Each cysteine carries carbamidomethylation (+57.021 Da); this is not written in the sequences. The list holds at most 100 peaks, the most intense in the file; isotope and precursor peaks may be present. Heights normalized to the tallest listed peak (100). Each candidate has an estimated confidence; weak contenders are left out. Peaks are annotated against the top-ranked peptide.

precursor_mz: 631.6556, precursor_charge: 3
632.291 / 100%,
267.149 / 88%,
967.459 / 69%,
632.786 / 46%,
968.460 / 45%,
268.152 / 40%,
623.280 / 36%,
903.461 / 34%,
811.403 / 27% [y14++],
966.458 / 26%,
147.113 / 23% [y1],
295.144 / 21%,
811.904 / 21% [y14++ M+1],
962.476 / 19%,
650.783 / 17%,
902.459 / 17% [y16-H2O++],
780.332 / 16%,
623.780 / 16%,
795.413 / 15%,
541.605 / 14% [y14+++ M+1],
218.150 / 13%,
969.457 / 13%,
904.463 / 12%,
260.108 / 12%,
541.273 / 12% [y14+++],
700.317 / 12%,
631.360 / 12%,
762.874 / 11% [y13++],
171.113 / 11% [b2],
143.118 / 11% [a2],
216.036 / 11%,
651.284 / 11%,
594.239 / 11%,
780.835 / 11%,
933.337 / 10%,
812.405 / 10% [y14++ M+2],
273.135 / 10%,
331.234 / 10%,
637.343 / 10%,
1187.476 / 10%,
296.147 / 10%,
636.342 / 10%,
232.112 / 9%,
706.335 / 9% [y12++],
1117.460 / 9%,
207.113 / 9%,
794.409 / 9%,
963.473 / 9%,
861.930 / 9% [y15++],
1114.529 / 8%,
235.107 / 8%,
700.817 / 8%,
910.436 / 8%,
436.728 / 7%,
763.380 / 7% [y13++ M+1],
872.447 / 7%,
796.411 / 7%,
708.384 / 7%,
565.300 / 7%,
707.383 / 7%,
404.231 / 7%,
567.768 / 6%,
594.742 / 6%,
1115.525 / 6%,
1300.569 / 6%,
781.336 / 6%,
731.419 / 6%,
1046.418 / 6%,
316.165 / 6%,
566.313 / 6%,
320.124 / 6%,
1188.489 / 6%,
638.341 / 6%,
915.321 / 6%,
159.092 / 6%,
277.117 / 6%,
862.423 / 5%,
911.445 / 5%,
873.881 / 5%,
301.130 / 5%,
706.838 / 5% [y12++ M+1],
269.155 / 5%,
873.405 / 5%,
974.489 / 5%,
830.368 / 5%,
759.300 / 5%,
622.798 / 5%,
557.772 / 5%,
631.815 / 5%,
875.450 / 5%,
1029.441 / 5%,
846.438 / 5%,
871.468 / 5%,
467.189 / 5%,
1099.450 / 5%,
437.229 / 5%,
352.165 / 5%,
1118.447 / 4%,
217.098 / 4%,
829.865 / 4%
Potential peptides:
#1 AVTPLGRPDAEYFNSQK (0.90)
Modified residues: none | Formula: C84H129N23O27 | Precursor mass error: +1.1 ppm | Share of listed intensity explained: 15% | Cleavages seen: 5 of 16 | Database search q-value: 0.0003 | Organism: Bos taurus | Observed mass: 1891.945 Da
Another precursor seems to contribute: FFGDSAASM[+15.9949]AIK/2 at m/z 630.80, with b2 = 295.144 | y3 = 331.234 | b3 = 352.165 | y5 = 565.300 | y6 = 636.342 | y8 = 794.409 | y10 = 966.458

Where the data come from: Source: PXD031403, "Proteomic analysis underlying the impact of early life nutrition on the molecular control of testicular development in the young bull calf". The sample comes from Bos taurus. Holstein bull calves were fed a high or moderate plane of nutrition for the first 12 weeks of life. Testes parenchyma proteomes were compared to see how early life nutrition affects testicular development. Experimental condition: material: testes parenchyma. The proteins underwent trypsin digestion. Spectra from Q Exactive, fragmentation method HCD.